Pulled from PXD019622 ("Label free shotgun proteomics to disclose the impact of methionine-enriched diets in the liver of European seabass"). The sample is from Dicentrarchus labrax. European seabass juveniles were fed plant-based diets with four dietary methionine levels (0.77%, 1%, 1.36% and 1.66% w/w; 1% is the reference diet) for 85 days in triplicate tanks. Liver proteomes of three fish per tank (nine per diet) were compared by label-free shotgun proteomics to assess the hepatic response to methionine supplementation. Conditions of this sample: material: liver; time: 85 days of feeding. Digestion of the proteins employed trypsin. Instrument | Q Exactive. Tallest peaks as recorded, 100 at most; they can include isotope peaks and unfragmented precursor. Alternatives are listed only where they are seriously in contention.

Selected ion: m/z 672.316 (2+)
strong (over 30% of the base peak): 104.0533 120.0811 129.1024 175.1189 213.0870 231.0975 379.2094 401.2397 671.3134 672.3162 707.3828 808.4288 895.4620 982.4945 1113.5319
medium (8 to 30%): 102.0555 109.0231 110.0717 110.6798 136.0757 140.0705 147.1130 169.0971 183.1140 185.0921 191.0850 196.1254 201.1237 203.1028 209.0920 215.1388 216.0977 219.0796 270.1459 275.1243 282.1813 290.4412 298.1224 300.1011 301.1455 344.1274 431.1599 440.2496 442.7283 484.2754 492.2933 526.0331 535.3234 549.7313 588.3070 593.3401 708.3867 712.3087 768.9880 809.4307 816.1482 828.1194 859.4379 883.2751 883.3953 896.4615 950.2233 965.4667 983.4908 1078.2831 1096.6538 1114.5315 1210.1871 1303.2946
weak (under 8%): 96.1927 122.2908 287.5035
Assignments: 102.0555 -> a1, 104.0533 -> immonium M, 120.0811 -> immonium F, 175.1189 -> y1, 191.0850 -> int. MS-CO, 203.1028 -> a2, 213.0870 -> b2-H2O, 215.1388 -> int. TL, 216.0977 -> int. TN, 219.0796 -> int. MS, 231.0975 -> b2, 344.1274 -> b3-H2O, 379.2094 -> y3, 431.1599 -> b4-H2O, 492.2933 -> y4, 593.3401 -> y5, 672.3162 -> precursor++, 707.3828 -> y6, 708.3867 -> y6 isotope, 808.4288 -> y7, 809.4307 -> y7 isotope, 895.4620 -> y8, 896.4615 -> y8 isotope, 965.4667 -> y9-NH3, 982.4945 -> y9, 983.4908 -> y9 isotope, 1113.5319 -> y10, 1114.5315 -> y10 isotope
Interpretation: ETMSSTNTLGFR 99%
Modifications: none
Calculated monoisotopic mass: 1342.6187 Da
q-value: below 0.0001
Protein match: Kinase (itpka, A0A8P4GF08)
Protein's organism: Dicentrarchus labrax
Observed mass: 1342.617 Da
Stretches of unproven order: E1-T2, G10-F11